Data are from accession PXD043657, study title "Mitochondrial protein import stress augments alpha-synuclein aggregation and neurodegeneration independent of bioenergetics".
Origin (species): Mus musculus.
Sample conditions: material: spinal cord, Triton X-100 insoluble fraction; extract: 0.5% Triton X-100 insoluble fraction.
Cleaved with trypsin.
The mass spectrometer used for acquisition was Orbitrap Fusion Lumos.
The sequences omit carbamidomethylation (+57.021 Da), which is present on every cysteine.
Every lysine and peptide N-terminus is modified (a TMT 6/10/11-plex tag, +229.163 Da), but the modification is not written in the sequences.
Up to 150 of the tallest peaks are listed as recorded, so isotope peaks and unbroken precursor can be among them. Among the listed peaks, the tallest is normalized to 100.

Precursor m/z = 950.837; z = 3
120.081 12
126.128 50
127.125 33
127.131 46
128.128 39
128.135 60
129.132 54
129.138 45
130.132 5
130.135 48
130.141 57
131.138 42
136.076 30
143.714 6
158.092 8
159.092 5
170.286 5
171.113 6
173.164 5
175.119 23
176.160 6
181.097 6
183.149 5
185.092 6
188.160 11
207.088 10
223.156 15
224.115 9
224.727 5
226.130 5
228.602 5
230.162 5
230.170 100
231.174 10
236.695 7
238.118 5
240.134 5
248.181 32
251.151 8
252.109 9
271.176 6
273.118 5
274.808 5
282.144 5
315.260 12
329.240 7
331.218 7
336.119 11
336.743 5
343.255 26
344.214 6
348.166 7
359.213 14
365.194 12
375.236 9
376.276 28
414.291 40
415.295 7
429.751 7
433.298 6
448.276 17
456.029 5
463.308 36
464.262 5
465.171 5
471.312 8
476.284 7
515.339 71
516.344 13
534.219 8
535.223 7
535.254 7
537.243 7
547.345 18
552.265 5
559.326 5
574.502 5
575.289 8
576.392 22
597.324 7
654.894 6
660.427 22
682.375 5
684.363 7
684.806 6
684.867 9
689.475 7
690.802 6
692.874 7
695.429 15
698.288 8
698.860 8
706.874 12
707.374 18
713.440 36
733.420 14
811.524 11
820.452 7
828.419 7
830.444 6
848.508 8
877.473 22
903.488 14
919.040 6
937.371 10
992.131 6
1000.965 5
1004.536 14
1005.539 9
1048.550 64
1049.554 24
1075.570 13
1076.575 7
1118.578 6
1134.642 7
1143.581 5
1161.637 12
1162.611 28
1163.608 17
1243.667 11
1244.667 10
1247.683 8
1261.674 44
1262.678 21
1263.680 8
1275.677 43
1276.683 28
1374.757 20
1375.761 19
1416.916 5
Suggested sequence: LATPTYGDLNHLVSATM[Oxidation]SGVTTSLR
Assignment confidence: 99%
PTMs: oxidation on M17; Elemental formula: C120[13C]4H205N32[15N]O41S; Monoisotopic mass: 2849.4796 Da; Intensity explained: 67%; From protein: Tubulin beta-3 chain (Tubb3, Q9ERD7); Protein positions: 217-241; Protein's organism: Mus musculus; Residues the ladder does not order: P4-T5, Y6-D8, L12-M17, G19-T21, S23-L24
Ion assignments: 175.12 [y1+ +R] | 375.24 [y3+ +SL] | 476.28 [y4+ +T] | 733.42 [y7+ +GVT] | 820.45 [y8+ +S] | 343.26 [b1+ +L] | 414.29 [b2+ +A] | 515.34 [b3+ +T] | 713.44 [b5+ +PT] | 1048.55 [b8+ +YGD] | 1161.64 [b9+ +L] | 1275.68 [b10+ +N] | 706.87 [b11++ +H] | 158.09 [y1-NH3+] | 271.18 [y2-NH3+] | 559.33 [y5-H2O+] | 903.49 [y9-CH4SO+] | 1004.54 [y10-CH4SO+] | 1075.57 [y11-CH4SO+] | 1162.61 [y12-CH4SO+] | 1261.67 [y13-CH4SO+] | 1374.76 [y14-CH4SO+] | 695.43 [b5-H2O+] | 315.26 [a1+] | 1247.68 [a10+] | 336.12 [internal YGD] | 365.19 [internal LNH] | 464.26 [internal NHLV] | 534.22 [internal PTYGD] | 136.08 [imm Y] | 230.17 [tag ion] | 126.13 [reporter] | 127.13 [reporter] | 127.13 [reporter] | 128.13 [reporter] | 128.14 [reporter] | 129.13 [reporter] | 129.14 [reporter] | 130.13 [reporter] | 130.14 [reporter] | 130.14 [reporter] | 131.14 [reporter] | 231.17 [tag ion isotope] | 415.30 [b2+ isotope] | 516.34 [b3+ isotope] | 707.37 [b11++ isotope] | 1005.54 [y10-CH4SO+ isotope] | 1049.55 [b8+ isotope] | 1076.58 [y11-CH4SO+ isotope] | 1163.61 [y12-CH4SO+ isotope] | 1262.68 [y13-CH4SO+ isotope] | 1263.68 [y13-CH4SO+ 2nd isotope] | 1276.68 [b10+ isotope] | 1375.76 [y14-CH4SO+ isotope]